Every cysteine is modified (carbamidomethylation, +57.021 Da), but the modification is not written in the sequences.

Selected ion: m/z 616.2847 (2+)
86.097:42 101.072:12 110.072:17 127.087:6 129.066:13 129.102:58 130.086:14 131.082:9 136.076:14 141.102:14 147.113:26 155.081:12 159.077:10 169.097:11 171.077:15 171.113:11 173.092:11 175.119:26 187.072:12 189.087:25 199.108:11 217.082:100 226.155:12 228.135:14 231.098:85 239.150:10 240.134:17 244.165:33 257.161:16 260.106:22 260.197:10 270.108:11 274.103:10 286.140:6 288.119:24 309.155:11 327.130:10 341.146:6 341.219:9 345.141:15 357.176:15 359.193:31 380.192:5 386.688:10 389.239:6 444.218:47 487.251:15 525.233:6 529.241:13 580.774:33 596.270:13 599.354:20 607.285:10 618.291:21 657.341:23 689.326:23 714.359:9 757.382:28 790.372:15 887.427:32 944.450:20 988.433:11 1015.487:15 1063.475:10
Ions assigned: 231.098 -> y2 +PD; 359.193 -> y3 +K; 487.251 -> y4 +Q; 618.291 -> y5 +M; 689.326 -> y6 +A; 790.372 -> y7 +T; 887.427 -> y8 +P; 444.218 -> y8++; 944.450 -> y9 +G; 1015.487 -> y10 +A; 217.082 -> b2 +TD; 288.119 -> b3 +A; 345.141 -> b4 +G; 386.688 -> y7-H2O++; 270.108 -> b3-H2O; 327.130 -> b4-H2O; 525.233 -> b6-H2O; 596.270 -> b7-H2O; 189.087 -> a2; 607.285 -> p-H2O++; 127.087 -> int GP-CO; 129.066 -> int AG; 155.081 -> int GP; 159.077 -> int DA-CO; 171.113 -> int PT-CO; 173.092 -> int TA; 187.072 -> int DA; 199.108 -> int PT; 226.155 -> int KP; 257.161 -> int QK; 260.106 -> int MQ; 341.146 -> int DAGP; 529.241 -> int PTAMQ; 657.341 -> int PTAMQK; 101.072 -> immonium Q
Potential peptides:
  TDAGPTAMQKPD, firm, 99%
PTMs: none | Elemental formula: C50H82N14O20S | Precursor error: -0.2 ppm | Cleavages seen: 9 of 11

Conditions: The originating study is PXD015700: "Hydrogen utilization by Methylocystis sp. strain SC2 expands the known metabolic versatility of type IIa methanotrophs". Taxonomy: Methylocystis hydrogenophila. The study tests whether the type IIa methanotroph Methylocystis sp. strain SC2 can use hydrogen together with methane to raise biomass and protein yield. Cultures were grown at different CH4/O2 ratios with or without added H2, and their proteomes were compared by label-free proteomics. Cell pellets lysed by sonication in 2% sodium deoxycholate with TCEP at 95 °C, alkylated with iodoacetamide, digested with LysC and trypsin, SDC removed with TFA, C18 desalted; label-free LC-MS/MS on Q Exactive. The digest was prepared with trypsin. Instrument: Q Exactive.